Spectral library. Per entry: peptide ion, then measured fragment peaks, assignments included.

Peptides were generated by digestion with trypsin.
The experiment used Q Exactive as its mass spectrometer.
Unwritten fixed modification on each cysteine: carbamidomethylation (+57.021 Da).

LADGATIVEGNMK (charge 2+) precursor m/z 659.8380
> 129.103 473 y1-H2O
> 130.086 62 y1-NH3
> 147.113 106 y1
> 157.134 605 a2
> 173.056 90 DG internal
> 183.149 78
> 186.124 208
> 187.071 33 AD internal
> 187.144 89 TI-CO internal
> 197.129 28 TI-H2O internal
> 199.071 31
> 199.087 103
> 211.144 80
> 212.103 54
> 215.139 78 TI internal
> 216.098 28
> 229.118 66 VE internal
> 244.093 343 ADG internal
> 268.166 28
> 269.124 45
> 270.108 52
> 278.153 144 y2
> 297.119 26
> 300.156 125 b3
> 301.115 99 EGN internal
> 307.143 47
> 315.130 93 ADGA internal
> 325.188 48
> 327.130 163
> 345.140 87 DGAT internal
> 357.177 45 b4
> 369.250 331
> 375.170 27 y3-NH3
> 378.180 34
> 383.194 56
> 392.196 117 y3
> 398.168 72
> 400.184 33 VEGN internal
> 400.220 50
> 412.219 44
> 416.178 29
> 432.192 72 y4-NH3
> 440.215 157
> 449.218 671 y4
> 458.225 36
> 459.219 77
> 511.254 102 b6-H2O
> 529.262 28 b6
> 531.224 60
> 560.250 135 y5-H2O
> 573.262 61
> 578.260 592 y5
> 610.318 26
> 677.329 1000 y6
> 790.412 563 y7
> 891.461 773 y8
> 962.496 153 y9
> 1019.519 349 y10
> 1116.532 55 y11-H2O
> 1134.548 561 y11
> 1205.591 122 y12
> 1299.675 157
> 1676.846 149
> 1677.849 213
How sure: very strong

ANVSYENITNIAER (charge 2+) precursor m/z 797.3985
> 129.103 48
> 136.076 149 imm. Y
> 147.113 69
> 169.061 83 b2-NH3
> 175.119 109 y1
> 186.087 500 b2
> 187.108 314 VS internal
> 212.104 35
> 215.103 149
> 223.108 55
> 228.135 30 NI internal
> 239.114 44
> 240.098 101
> 240.135 30
> 257.125 84
> 270.109 91
> 285.156 99 b3
> 310.176 117
> 323.135 57
> 337.151 36
> 340.162 79
> 341.147 72
> 343.161 110
> 354.177 56 b4-H2O
> 375.200 87 y3
> 399.151 144
> 423.261 79
> 484.240 67
> 488.283 47 y4
> 512.235 123
> 551.322 32
> 552.306 131
> 554.258 85
> 572.269 74
> 599.269 68
> 602.323 104 y5
> 647.304 33
> 664.298 29 b6
> 667.334 42
> 672.331 33
> 675.301 54
> 703.373 561 y6
> 724.350 69
> 816.461 259 y7
> 821.404 956
> 890.424 33
> 908.435 742
> 930.501 608 y8
> 943.431 34
> 1021.524 216
> 1041.529 41 y9-H2O
> 1042.520 43 y9-NH3
> 1059.544 764 y9
> 1076.481 37
> 1079.547 33
> 1122.563 296
> 1222.610 609 y10
> 1233.602 82
> 1250.624 53
> 1291.629 36 y11-H2O
> 1309.640 1000 y11
> 1361.682 114
> 1580.033 66
> 1580.252 33
How sure: very strong

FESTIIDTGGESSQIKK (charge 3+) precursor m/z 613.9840
> 129.102 213 y1-H2O
> 130.086 87 y1-NH3
> 147.113 123 y1
> 171.076 53 ST-H2O internal
> 175.119 81
> 186.091 128
> 186.124 78
> 187.144 85 TI-CO internal
> 189.087 80 ST internal
> 191.118 39
> 199.071 49 ES-H2O internal
> 199.181 69
> 214.119 96
> 215.139 76 TI internal
> 217.082 39 ES internal
> 218.150 94
> 229.118 45 ID internal
> 244.093 131 GGE internal
> 249.123 696 a2
> 255.145 410
> 272.172 133
> 275.208 95 y2
> 277.118 338 b2
> 284.160 340 STI-H2O internal
> 285.155 51
> 300.119 55
> 302.171 83 STI internal
> 333.177 39
> 342.203 42 IID internal
> 347.171 40
> 354.214 36
> 388.291 49 y3
> 413.204 38
> 447.189 38 b4-H2O
> 485.283 248
> 517.778 100 y10 2+
> 566.289 76 y11-H2O 2+
> 576.274 56
> 596.315 277
> 597.299 105
> 603.382 40 y5
> 675.342 39
> 690.416 216 y6
> 732.362 209
> 783.431 132
> 819.455 59 y7
> 831.432 201
> 875.372 39
> 876.480 208 y8
> 882.507 75
> 933.504 558 y9
> 944.517 105
> 1011.518 47
> 1015.557 175
> 1016.468 83
> 1034.548 446 y10
> 1056.503 44
> 1113.532 122
> 1131.573 86 y11-H2O
> 1132.562 51
> 1149.575 1000 y11
> 1262.662 650 y12
> 1375.733 58 y13
> 1563.820 91 y15
How sure: very strong

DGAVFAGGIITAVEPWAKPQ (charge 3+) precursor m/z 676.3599
> 143.116 150 AV-CO internal
> 145.061 33 a2
> 147.076 51 y1
> 147.113 56
> 159.092 115 imm. W
> 171.113 46 AV internal
> 173.056 392 b2
> 173.129 54
> 183.113 60
> 187.144 38 IT-CO internal
> 199.072 87
> 200.139 148 AK internal
> 201.087 28
> 201.124 82
> 207.113 115
> 215.139 37 IT internal
> 216.098 70 a3
> 219.112 28 FA internal
> 226.119 32 y2-H2O
> 228.134 47 GAV internal
> 235.107 45
> 243.133 34
> 244.093 752 b3
> 244.129 344 y2
> 256.145 151 PW-CO internal
> 260.197 33
> 271.176 46
> 272.160 28 TAV internal
> 284.139 307 PW internal
> 299.173 43 AGGI internal
> 301.188 136
> 315.168 44 a4
> 333.156 37 FAGG internal
> 343.162 149 b4
> 355.176 456 PWA internal
> 372.224 201 y3
> 382.209 33
> 386.218 79 WAK internal
> 395.173 121
> 397.292 28
> 418.246 85
> 424.254 34
> 443.262 162 y4
> 446.241 88
> 467.296 29
> 483.272 405 PWAK internal
> 487.231 44
> 497.234 41
> 513.304 35
> 555.384 31
> 559.327 28
> 574.994 28
> 627.586 35
> 629.341 229 y5
> 704.370 65
> 726.394 1000 y6
> 731.405 44
> 755.362 33
> 788.395 53 b9
> 791.395 36
> 838.421 42
> 1126.590 73 y10
> 1349.593 47
> 1543.288 148
How sure: very strong

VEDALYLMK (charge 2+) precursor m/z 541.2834
> 84.045 80 imm. E-H2O
> 84.081 165 imm. K-NH3
> 86.097 1000 imm. L/I
> 87.056 31
> 97.349 31
> 101.071 30
> 102.055 144 imm. E
> 104.053 37 imm. M
> 110.071 124
> 129.103 196 y1-H2O
> 130.087 55 y1-NH3
> 136.076 315 imm. Y
> 147.113 156 y1
> 157.134 43 AL-CO internal
> 159.077 26 DA-CO internal
> 171.113 45
> 173.129 25
> 175.119 68
> 181.098 31
> 183.113 61
> 185.129 53 AL internal
> 187.072 61 DA internal
> 198.793 31
> 199.108 30
> 199.181 331
> 201.124 498 a2
> 213.087 87
> 215.139 26
> 226.119 31
> 227.176 97
> 229.118 159 b2
> 239.154 89
> 249.160 38 LY-CO internal
> 272.161 34
> 277.155 93 LY internal
> 284.124 65
> 300.156 288 DAL internal
> 301.188 47
> 316.114 66 EDA internal
> 344.143 43 b3
> 348.192 60 ALY internal
> 390.240 32 LYL internal
> 391.237 162 y3
> 411.189 37
> 413.168 31
> 429.201 39 EDAL internal
> 435.225 29
> 463.219 237 DALY internal
> 513.232 37
> 515.282 31
> 548.308 34
> 554.301 231 y4
> 572.315 42
> 574.255 37
> 576.305 80
> 592.264 64
> 667.383 67 y5
> 686.326 62
> 738.418 100 y6
> 743.347 367
> 798.482 42
> 853.450 260 y7
> 856.432 599
> 982.489 135 y8
How sure: very strong